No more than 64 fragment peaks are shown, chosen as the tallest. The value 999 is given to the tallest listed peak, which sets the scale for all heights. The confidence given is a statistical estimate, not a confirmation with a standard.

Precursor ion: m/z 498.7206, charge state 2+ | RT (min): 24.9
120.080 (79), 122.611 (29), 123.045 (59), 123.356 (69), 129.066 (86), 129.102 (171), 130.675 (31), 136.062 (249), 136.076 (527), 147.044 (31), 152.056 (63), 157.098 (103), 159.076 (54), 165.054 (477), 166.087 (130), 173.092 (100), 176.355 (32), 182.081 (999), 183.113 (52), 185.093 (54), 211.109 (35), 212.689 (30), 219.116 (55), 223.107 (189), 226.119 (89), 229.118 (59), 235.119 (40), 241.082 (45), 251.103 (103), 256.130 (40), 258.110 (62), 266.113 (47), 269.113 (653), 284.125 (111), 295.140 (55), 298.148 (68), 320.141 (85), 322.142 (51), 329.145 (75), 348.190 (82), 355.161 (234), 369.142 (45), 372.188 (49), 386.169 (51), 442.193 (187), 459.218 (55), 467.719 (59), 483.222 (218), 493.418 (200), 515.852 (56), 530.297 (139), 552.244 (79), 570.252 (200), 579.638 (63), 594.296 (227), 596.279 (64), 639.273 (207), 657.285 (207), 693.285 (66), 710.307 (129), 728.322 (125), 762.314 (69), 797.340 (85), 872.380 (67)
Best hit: SPQEQSASY
Reliability: almost certain
Mods: none; Chemical formula: C41H61N11O18; Precursor mass error: +7.1 ppm; Explained intensity: 54%; Observed mass: 995.427 Da; Residues the ladder does not order: S1-P2, Q3-E4
Ions assigned:
182.081,y1
269.113,y2
185.093,b2
442.193,b4
570.252,b5
657.285,b6
728.322,b7
251.103,y2-H2O
322.142,y3-H2O
295.140,b3-H2O
552.244,b5-H2O
639.273,b6-H2O
710.307,b7-H2O
797.340,b8-H2O
157.098,a2
159.076,int SA
226.119,int PQ
258.110,int QE
355.161,int PQE
386.169,int QEQ
483.222,int PQEQ
136.076,imm Y

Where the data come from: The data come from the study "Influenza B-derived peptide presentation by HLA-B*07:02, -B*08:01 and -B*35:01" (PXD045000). Sampled organism(s): Homo sapiens. Sample details: strain: C1R.B*35:01; material: B-lymphoblastoid cells; genotype: transfected with HLA-B*35:01; treatment: uninfected; extract: HLA class I peptides immunopurified with W6/32 antibody; fraction: pool 5. Which protease was used? None; the peptides were measured undigested. Instrument: Q Exactive.